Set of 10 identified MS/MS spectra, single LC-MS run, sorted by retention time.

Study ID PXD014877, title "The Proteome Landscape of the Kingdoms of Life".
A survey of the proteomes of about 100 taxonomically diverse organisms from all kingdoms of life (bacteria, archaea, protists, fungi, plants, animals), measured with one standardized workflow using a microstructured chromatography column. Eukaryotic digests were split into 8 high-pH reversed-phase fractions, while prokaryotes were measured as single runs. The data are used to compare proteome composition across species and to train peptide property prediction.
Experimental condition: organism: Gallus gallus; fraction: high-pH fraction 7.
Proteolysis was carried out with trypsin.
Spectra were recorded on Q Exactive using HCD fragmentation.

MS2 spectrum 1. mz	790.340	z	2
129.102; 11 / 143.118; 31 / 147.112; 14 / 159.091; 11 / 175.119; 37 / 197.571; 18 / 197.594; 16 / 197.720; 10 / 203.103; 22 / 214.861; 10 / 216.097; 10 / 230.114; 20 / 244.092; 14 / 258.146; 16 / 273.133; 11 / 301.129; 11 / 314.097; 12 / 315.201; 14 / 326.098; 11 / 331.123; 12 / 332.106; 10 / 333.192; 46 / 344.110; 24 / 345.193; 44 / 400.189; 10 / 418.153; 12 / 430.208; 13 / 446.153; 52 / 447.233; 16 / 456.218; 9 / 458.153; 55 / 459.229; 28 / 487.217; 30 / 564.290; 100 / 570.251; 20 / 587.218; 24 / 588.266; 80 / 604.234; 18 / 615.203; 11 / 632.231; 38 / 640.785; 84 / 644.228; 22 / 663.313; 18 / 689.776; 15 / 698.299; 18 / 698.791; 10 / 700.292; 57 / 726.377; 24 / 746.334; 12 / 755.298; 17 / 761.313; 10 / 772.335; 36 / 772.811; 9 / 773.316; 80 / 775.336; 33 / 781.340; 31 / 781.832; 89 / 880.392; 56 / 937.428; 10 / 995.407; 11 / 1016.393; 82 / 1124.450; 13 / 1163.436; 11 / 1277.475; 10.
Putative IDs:
#1 SPDREDSNDFNQR (0.99)
Modified residues: none
Observed mass: 1578.665 Da
Fragment matches: 175.119 is y1, 446.153 is internal-EDSN, 456.218 is b4, 564.290 is y4, 640.785 is y10 2+, 698.299 is y11 2+, 700.292 is b6, 781.340 is precursor-H2O 2+, 781.832 is precursor-NH3 2+, 880.392 is y7, 1016.393 is b9

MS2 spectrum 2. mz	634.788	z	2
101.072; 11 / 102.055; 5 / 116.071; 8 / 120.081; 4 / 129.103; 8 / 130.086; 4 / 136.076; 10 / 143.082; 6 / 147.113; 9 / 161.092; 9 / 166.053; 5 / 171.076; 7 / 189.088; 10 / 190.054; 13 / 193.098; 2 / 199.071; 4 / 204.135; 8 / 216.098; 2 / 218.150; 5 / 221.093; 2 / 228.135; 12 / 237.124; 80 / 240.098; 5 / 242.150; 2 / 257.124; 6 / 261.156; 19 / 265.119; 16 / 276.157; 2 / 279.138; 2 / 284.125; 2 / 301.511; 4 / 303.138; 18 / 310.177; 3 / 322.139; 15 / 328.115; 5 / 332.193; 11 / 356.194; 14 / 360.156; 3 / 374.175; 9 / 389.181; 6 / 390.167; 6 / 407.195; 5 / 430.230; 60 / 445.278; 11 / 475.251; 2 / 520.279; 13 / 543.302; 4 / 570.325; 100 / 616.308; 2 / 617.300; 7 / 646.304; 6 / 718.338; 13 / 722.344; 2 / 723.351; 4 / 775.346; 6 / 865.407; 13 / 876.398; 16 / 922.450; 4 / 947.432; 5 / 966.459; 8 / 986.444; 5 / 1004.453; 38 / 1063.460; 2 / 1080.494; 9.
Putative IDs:
#1 TYGATETDPGEK (0.99)
Modified residues: none
Observed mass: 1267.561 Da
Fragment matches: 102.055 is imm. E, 129.103 is y1-H2O, 130.086 is y1-NH3, 136.076 is imm. Y, 147.113 is y1, 237.124 is a2, 265.119 is b2, 276.157 is y2, 284.125 is internal-PGE, 322.139 is b3, 430.230 is y4, 646.304 is y6, 775.346 is y7, 876.398 is y8, 947.432 is y9, 986.444 is y10-H2O, 1004.453 is y10

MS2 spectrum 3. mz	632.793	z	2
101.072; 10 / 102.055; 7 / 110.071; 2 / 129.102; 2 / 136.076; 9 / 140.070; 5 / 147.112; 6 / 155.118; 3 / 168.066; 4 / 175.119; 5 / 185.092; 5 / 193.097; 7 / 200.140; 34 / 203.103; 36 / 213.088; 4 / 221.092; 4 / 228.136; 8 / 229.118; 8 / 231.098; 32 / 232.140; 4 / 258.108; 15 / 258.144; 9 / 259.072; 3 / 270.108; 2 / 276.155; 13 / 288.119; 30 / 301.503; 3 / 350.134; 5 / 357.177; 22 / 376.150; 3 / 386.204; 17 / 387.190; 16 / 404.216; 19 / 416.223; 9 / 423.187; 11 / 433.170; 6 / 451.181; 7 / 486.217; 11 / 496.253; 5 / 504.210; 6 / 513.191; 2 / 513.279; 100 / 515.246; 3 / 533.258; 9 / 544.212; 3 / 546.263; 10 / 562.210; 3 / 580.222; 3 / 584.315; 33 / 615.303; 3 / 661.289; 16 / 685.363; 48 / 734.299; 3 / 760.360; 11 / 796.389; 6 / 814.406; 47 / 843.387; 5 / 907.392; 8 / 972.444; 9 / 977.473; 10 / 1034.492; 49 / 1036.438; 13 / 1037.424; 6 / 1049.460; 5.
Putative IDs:
#1 TEGYETAPPSGR (0.99)
Modified residues: none
Observed mass: 1263.571 Da
Fragment matches: 102.055 is imm. E, 136.076 is imm. Y, 175.119 is y1, 185.092 is internal-PS, 193.097 is internal-GY-CO, 203.103 is a2, 213.088 is b2-H2O, 221.092 is internal-GY, 231.098 is b2, 232.140 is y2, 270.108 is b3-H2O, 288.119 is b3, 350.134 is internal-EGY, 416.223 is y4, 423.187 is a4, 433.170 is b4-H2O, 451.181 is b4, 496.253 is y5-NH3, 513.279 is y5, 562.210 is b5-H2O, 580.222 is b5, 584.315 is y6, 685.363 is y7, 734.299 is b7-H2O, 796.389 is y8-H2O, 814.406 is y8, 977.473 is y9, 1034.492 is y10

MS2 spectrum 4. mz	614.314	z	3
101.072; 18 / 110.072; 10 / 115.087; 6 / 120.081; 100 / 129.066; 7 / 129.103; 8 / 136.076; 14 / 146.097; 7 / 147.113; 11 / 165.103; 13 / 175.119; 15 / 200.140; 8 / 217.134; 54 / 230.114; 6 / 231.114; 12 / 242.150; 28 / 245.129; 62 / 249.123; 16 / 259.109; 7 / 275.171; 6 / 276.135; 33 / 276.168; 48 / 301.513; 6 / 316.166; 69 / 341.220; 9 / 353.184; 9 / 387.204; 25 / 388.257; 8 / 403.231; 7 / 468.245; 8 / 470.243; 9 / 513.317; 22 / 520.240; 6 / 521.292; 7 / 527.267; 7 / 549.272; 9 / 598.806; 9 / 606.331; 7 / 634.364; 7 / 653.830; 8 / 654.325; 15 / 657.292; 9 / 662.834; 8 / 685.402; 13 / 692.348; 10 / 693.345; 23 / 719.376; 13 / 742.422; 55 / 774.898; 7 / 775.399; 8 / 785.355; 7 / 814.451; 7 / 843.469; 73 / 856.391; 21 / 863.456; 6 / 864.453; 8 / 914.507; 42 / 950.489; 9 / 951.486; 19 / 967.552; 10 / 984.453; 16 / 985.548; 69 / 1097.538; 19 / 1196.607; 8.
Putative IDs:
#1 GAFQLQVLQAQHEDTR (0.99)
Modified residues: none
Observed mass: 1839.920 Da
Fragment matches: 101.072 is a2, 110.072 is imm. H, 120.081 is imm. F, 129.066 is b2, 175.119 is y1, 276.135 is b3, 276.168 is y2, 341.220 is internal-LQV, 520.240 is y4, 549.272 is y9 2+, 598.806 is y10 2+, 653.830 is y11-H2O 2+, 654.325 is y11-NH3 2+, 657.292 is y5, 662.834 is y11 2+, 719.376 is y12 2+, 774.898 is y13-NH3 2+, 775.399 is y13-NH3 2+ iso1, 785.355 is y6, 856.391 is y7, 984.453 is y8, 985.548 is b9, 1097.538 is y9, 1196.607 is y10

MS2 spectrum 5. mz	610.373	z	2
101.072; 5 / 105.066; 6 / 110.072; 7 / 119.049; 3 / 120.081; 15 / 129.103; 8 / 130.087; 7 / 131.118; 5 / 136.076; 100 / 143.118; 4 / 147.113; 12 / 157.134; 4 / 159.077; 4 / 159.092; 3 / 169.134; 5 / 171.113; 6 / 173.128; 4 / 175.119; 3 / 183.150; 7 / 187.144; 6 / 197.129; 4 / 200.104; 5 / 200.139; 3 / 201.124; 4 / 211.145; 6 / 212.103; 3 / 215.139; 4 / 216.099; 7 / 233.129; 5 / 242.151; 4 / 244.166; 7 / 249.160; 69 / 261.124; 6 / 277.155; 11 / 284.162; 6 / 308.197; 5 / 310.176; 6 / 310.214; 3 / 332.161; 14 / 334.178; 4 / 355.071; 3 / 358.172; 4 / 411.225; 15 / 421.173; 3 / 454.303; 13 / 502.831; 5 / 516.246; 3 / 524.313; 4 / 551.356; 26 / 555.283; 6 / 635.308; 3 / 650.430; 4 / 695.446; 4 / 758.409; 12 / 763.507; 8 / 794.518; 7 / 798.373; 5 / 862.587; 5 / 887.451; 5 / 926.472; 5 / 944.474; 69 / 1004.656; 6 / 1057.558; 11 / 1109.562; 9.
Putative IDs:
#1 ASAQVLVPPIPK (0.90)
Modified residues: none
Observed mass: 1218.731 Da
Fragment matches: 101.072 is imm. Q, 129.103 is y1-H2O, 130.087 is y1-NH3, 147.113 is y1, 159.077 is b2, 212.103 is b3-H2O, 244.166 is y2, 358.172 is b4, 454.303 is y4, 551.356 is y5, 650.430 is y6, 763.507 is y7

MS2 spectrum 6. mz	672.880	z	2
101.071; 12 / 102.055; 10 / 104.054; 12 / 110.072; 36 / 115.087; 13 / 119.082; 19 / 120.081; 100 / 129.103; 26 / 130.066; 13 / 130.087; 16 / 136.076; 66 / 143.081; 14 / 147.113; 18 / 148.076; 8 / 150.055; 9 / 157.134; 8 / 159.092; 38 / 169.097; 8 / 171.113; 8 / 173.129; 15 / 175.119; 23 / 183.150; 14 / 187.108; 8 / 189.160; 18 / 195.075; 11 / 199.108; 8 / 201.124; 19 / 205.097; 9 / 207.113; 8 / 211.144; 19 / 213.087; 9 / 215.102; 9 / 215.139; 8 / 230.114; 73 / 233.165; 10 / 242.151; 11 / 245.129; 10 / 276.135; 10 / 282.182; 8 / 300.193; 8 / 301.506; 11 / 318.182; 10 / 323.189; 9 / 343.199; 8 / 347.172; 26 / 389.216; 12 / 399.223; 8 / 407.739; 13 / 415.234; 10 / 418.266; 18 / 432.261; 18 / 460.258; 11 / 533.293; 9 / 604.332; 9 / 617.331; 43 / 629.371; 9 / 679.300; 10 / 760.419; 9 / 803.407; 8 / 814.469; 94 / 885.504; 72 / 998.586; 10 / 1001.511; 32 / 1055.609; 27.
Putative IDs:
#1 AAFGIAPLADGTLK (0.99)
Modified residues: none
Observed mass: 1343.745 Da
Fragment matches: 115.087 is a2, 120.081 is imm. F, 129.103 is y1-H2O, 130.087 is y1-NH3, 143.081 is b2, 147.113 is y1, 242.151 is internal-GIA, 276.135 is internal-AFG, 282.182 is internal-IAP, 318.182 is internal-FGI, 347.172 is b4, 389.216 is internal-AFGI, 399.223 is y8-NH3 2+, 407.739 is y8 2+, 418.266 is y4, 432.261 is a5, 460.258 is b5, 533.293 is y5, 604.332 is y6, 814.469 is y8, 885.504 is y9, 998.586 is y10, 1055.609 is y11

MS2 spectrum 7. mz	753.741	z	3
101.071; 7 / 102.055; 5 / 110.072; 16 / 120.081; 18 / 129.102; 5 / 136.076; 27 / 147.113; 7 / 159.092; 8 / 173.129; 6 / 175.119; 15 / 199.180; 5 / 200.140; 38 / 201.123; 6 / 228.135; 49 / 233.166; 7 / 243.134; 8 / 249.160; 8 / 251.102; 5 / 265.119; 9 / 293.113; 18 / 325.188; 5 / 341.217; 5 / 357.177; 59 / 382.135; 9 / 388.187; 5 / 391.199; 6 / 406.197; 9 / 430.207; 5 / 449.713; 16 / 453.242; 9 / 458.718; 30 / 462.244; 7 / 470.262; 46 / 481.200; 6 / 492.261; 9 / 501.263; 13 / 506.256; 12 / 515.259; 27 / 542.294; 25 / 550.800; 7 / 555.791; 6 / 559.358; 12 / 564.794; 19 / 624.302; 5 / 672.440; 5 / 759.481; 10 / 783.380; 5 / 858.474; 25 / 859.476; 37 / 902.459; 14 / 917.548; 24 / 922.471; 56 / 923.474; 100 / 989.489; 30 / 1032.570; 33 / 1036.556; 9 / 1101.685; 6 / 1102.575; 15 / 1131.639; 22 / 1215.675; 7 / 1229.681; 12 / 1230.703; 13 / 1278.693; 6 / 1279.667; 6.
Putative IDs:
#1 EDHVIQHGLVVDGTSLSLALR (0.99)
Modified residues: none
Observed mass: 2258.201 Da
Fragment matches: 101.071 is imm. Q, 102.055 is a1, 110.072 is imm. H, 175.119 is y1, 341.217 is internal-VIQ, 382.135 is b3, 430.207 is b7 2+, 449.713 is b8-H2O 2+, 458.718 is b8 2+, 481.200 is b4, 506.256 is b9-H2O 2+, 515.259 is b9 2+, 555.791 is b10-H2O 2+, 559.358 is y5, 564.794 is b10 2+, 672.440 is y6, 917.548 is y9, 1032.570 is y10, 1131.639 is y11, 1230.703 is y12

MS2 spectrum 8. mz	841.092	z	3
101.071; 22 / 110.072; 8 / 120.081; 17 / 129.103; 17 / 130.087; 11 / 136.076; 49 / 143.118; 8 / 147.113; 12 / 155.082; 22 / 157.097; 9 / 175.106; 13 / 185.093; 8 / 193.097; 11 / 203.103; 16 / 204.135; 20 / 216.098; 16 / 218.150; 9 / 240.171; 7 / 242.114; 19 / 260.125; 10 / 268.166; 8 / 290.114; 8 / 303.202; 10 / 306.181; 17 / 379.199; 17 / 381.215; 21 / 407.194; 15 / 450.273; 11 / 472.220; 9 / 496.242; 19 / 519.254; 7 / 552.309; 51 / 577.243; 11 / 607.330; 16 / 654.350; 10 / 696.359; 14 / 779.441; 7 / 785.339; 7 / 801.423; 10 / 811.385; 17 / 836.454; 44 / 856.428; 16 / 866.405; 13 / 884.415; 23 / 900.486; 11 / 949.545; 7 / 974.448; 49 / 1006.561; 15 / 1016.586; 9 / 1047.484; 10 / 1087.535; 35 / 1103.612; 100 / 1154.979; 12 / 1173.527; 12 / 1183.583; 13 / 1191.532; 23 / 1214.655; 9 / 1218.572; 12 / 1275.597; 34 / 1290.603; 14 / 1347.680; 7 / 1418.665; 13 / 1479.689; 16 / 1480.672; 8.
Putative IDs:
#1 YGGPPPDTVYSGVQPGIGTEVFVGK (0.99)
Modified residues: none
Observed mass: 2520.254 Da
Fragment matches: 101.071 is imm. Q, 120.081 is imm. F, 129.103 is y1-H2O, 130.087 is y1-NH3, 136.076 is imm. Y, 147.113 is y1, 155.082 is internal-GP, 157.097 is internal-GV, 193.097 is a2, 204.135 is y2, 268.166 is internal-PGI, 303.202 is y3, 381.215 is y7-H2O 2+, 407.194 is internal-PPPD, 450.273 is y4, 472.220 is b5, 552.309 is y11 2+, 607.330 is y12-H2O 2+, 779.441 is y7, 785.339 is b8, 836.454 is y8, 856.428 is a9, 866.405 is b9-H2O, 884.415 is b9, 949.545 is y9, 1006.561 is y10, 1047.484 is b10, 1103.612 is y11, 1173.527 is b12-H2O, 1191.532 is b12, 1214.655 is y12-NH3, 1290.603 is b13, 1418.665 is b14

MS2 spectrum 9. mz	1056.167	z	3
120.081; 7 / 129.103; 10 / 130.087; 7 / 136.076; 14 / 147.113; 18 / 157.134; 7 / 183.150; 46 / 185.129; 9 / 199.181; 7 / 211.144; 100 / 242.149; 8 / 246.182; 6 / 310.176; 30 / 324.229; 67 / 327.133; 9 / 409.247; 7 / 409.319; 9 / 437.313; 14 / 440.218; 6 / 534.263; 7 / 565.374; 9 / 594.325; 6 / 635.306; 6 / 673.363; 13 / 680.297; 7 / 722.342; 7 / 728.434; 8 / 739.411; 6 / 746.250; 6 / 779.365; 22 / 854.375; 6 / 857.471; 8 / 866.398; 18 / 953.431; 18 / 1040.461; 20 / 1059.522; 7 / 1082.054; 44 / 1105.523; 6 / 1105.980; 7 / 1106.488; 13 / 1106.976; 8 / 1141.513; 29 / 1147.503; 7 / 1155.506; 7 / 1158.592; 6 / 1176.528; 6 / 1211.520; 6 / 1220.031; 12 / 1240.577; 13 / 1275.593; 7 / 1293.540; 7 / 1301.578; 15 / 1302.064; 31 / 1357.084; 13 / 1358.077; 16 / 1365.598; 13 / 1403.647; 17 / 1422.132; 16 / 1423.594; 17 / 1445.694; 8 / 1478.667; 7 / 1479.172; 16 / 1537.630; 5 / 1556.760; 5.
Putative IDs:
#1 ALEPYVTEMAQGSISSVYVTSSSGSTSNGTR (0.90)
Modified residues: none
Observed mass: 3165.479 Da
Fragment matches: 136.076 is imm. Y, 157.134 is a2, 185.129 is b2, 534.263 is y5, 635.306 is y6, 673.363 is b6, 722.342 is y7, 779.365 is y8, 866.398 is y9, 953.431 is y10, 1040.461 is y11, 1105.523 is b10, 1141.513 is y12, 1240.577 is y13, 1403.647 is y14

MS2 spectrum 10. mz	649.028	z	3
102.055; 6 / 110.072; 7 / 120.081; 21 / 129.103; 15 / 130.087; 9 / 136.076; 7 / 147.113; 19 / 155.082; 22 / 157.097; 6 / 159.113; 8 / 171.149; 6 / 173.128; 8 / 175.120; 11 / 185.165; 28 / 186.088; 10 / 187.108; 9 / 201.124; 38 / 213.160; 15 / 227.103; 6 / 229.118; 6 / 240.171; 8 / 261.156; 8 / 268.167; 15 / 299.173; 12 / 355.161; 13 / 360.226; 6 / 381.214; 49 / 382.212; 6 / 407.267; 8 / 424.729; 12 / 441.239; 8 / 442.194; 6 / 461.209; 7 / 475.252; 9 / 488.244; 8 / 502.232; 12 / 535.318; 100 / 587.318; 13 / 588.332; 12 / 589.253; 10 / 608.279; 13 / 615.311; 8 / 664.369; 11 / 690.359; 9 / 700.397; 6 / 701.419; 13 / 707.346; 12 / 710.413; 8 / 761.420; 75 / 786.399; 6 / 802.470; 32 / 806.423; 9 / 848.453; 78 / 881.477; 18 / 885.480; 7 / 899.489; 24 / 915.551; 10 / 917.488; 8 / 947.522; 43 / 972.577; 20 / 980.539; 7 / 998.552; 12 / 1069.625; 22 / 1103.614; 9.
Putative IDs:
#1 VLGQLTETGVVSPEQFIK (0.99)
Modified residues: none
Observed mass: 1944.062 Da
Fragment matches: 102.055 is imm. E, 120.081 is imm. F, 129.103 is y1-H2O, 130.087 is y1-NH3, 147.113 is y1, 157.097 is internal-GV, 159.113 is internal-VS-CO, 185.165 is a2, 186.088 is internal-GQ, 187.108 is internal-VS, 213.160 is b2, 227.103 is internal-PE, 268.167 is y4 2+, 299.173 is internal-LGQ, 355.161 is internal-PEQ, 381.214 is y6 2+, 407.267 is y3, 424.729 is y7 2+, 442.194 is internal-SPEQ, 502.232 is internal-PEQF, 535.318 is y4, 615.311 is internal-PEQFI, 664.369 is y5, 761.420 is y6, 848.453 is y7, 881.477 is b9-H2O, 899.489 is b9, 947.522 is y8, 980.539 is b10-H2O, 998.552 is b10, 1103.614 is y10